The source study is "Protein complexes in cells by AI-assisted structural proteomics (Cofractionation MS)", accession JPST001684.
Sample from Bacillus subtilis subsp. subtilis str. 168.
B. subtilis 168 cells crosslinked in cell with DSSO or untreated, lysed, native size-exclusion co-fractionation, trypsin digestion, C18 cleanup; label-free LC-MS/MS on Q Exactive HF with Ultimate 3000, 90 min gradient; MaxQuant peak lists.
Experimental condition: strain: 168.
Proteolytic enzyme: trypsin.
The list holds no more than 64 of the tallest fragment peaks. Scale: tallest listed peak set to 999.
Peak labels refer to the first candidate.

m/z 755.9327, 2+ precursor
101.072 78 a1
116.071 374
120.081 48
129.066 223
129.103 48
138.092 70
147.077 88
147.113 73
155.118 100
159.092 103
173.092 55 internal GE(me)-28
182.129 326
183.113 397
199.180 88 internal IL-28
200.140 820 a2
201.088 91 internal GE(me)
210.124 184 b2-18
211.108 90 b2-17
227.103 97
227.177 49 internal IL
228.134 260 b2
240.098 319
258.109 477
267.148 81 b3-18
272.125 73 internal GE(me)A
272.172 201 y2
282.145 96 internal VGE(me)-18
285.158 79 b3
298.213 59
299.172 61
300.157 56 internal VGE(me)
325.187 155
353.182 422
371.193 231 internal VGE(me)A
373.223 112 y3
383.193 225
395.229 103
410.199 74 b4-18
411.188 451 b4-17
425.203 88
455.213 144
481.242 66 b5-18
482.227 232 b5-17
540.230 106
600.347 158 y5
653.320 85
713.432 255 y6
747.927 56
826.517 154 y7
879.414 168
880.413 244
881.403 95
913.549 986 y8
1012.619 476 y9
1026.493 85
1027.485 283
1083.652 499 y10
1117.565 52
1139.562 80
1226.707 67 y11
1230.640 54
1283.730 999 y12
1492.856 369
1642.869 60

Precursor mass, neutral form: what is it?
It comes to 1509.851 Da, via (m/z − 1.00728) × 2.

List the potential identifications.
QVGE(me)AVSILNLTPR
Assignment confidence: 90%

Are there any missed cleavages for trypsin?
No missed sites.